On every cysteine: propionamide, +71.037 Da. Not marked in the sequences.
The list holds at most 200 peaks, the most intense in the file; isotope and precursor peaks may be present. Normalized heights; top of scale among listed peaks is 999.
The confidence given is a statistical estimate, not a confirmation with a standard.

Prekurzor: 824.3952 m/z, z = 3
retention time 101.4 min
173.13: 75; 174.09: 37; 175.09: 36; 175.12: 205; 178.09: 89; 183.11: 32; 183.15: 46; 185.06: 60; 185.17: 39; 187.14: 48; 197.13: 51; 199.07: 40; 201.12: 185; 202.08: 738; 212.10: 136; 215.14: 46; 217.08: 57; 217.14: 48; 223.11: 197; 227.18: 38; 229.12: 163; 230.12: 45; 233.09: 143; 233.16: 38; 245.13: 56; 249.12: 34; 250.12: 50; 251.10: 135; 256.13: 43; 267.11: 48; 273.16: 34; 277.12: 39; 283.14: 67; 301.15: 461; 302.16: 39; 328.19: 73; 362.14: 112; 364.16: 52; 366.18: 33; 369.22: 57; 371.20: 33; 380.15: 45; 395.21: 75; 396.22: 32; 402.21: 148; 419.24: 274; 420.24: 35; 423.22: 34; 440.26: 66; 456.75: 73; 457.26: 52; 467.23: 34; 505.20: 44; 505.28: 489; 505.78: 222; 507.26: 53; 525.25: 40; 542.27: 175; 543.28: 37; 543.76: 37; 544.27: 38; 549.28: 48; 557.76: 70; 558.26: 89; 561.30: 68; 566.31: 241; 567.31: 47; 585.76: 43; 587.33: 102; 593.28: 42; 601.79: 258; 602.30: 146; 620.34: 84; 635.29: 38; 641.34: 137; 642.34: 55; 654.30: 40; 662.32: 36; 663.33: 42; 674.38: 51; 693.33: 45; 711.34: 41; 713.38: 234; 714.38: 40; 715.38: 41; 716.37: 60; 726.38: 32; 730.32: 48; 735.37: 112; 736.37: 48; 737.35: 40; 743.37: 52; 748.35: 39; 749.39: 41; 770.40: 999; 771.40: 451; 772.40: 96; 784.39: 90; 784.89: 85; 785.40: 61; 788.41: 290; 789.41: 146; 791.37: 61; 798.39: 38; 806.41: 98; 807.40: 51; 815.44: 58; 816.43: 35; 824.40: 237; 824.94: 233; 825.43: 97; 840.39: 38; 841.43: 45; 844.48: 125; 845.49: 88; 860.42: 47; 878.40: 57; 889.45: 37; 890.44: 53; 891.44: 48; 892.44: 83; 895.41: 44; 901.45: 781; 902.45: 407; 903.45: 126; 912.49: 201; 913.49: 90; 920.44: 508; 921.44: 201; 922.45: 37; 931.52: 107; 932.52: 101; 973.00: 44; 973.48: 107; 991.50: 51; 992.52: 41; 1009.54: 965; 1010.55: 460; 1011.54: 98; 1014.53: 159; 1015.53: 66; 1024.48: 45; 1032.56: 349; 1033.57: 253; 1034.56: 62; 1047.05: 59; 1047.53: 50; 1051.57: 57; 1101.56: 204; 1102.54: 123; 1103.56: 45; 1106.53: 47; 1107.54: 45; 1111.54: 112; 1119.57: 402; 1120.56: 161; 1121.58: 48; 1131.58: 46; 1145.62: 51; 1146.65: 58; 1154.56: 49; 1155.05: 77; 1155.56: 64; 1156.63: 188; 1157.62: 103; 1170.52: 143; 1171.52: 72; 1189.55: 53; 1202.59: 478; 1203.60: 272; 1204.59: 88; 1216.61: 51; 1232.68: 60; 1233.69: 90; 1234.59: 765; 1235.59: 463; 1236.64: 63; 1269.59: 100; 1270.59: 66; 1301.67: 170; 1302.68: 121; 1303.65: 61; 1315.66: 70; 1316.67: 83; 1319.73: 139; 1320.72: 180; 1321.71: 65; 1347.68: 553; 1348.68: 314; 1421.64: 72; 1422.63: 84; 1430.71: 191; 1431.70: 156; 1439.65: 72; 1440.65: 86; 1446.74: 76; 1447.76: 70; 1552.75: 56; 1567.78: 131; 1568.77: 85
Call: YSEFYTLHEVTSLMGFFPFR (confident)
PTMs: none
Formula: C119H163N25O31S
Mass error: -1.2 ppm
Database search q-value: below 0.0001
Taxon: Homo sapiens
Order not fixed by the main ion series: Y5-L7, P18-F19
Fragment matches:
770.40	y_6
901.45	y_7
1202.59	y_10
771.40	y_6 iso1
902.45	y_7 iso1
419.24	y_3
601.79	y_10++
566.31	y_4
824.40	parent+++
713.38	y_5
175.12	y_1
1101.56	y_9
223.11	a_2
1430.71	y_12
542.27	y_9-H2O++
1301.67	y_11
1014.53	y_8
1431.70	y_12 iso1
402.21	y_3-NH3
602.30	y_10++ iso1
233.09	b_2-H2O
1170.52	b_9
251.10	b_2
1567.78	y_13
903.45	y_7 iso2
1102.54	y_18-NH3++
1302.68	y_11 iso1
362.14	b_3-H2O
1269.59	b_10
784.39	y_13++
1440.65	b_12-H2O iso1
784.89	y_13++ iso1
1171.52	b_9 iso1
1439.65	b_12-H2O
1015.53	y_8 iso1
1270.59	b_10 iso1
785.40	y_13++ iso2
1552.75	b_13-H2O
1154.56	y_19++
549.28	y_4-NH3
380.15	b_3
973.00	y_16++
585.76	b_9++
593.28	y_10-NH3++
714.38	y_5 iso1
302.16	internal-LMG
635.29	b_10++
420.24	y_3 iso1
366.18	internal-HEV

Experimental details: The analysed material came from Homo sapiens. The protein sample was treated with trypsin for digestion. Fragment spectra were generated by HCD and measured on Q Exactive HF.